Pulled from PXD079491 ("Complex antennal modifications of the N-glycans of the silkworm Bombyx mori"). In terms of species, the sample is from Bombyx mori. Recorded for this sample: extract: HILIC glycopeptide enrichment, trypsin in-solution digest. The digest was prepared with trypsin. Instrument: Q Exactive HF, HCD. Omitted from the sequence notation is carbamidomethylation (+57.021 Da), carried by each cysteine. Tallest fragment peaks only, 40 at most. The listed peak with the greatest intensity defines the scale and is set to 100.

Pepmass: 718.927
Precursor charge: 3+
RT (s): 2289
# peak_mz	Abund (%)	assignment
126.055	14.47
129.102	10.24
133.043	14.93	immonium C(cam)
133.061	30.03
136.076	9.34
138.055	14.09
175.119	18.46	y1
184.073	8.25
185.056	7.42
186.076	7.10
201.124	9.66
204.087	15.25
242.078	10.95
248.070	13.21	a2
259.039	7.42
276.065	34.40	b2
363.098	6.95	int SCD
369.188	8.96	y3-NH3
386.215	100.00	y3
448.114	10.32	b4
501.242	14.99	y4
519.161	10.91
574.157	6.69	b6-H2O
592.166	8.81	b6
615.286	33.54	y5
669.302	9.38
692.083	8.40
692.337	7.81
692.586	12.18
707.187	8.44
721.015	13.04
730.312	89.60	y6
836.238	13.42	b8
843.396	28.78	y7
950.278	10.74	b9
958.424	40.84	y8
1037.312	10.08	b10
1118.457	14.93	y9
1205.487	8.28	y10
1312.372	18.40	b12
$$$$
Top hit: DCGDGSDENSCDIDNDPNR, firm, 99%
Chemical formula: C78H119N27O41S2
Calculated monoisotopic mass: 2153.7498 Da
Matched intensity: 70%
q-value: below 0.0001
Order not fixed by the main ion series: D1-C2, G3-D4, G5-S6, D7-E8, P17-N18